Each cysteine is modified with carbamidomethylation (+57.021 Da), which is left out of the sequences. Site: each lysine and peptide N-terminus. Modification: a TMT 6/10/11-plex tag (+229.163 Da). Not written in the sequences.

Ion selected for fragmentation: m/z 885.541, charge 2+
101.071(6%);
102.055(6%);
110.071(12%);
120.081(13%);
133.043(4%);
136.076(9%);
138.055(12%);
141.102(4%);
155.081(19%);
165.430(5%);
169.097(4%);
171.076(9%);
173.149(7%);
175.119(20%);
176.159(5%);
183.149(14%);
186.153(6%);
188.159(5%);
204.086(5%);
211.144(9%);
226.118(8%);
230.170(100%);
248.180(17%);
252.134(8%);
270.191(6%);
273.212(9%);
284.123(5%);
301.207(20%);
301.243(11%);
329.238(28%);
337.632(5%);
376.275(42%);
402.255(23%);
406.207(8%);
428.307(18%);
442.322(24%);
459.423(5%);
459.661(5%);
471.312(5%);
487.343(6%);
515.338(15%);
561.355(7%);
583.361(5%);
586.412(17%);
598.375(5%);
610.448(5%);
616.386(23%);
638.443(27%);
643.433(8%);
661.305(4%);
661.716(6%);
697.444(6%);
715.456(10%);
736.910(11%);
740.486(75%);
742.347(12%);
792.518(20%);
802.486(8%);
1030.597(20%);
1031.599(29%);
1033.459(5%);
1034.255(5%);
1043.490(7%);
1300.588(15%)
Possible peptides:
1. ATLTVSLDPGPLK | 99%
Molecular formula: C75[13C]8H142N16[15N]2O23 | Monoisotopic mass: 1769.0704 Da | Bonds covered: 10 of 12 | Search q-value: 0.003 | Neutral mass: 1769.067 Da
Ion assignments: 230.170 -> intact tag, 252.134 -> int. PGP, 273.212 -> a1, 301.207 -> b1, 376.275 -> y1, 402.255 -> b2, 487.343 -> a3, 515.338 -> b3, 586.412 -> y3, 598.375 -> b4-H2O, 616.386 -> b4, 643.433 -> y4, 697.444 -> b5-H2O, 715.456 -> b5, 740.486 -> y5, 802.486 -> b6, 1030.597 -> b8

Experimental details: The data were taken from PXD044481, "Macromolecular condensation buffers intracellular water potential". The biological material was derived from Mus musculus. Recorded for this sample: material: primary lung fibroblasts; tmt channels: control, hypoosmotic, hyperosmotic, low temperature, high temperature (duplicates) mixed in one run. Proteins were subjected to digestion with trypsin. Instrument and fragmentation method: Q Exactive, HCD.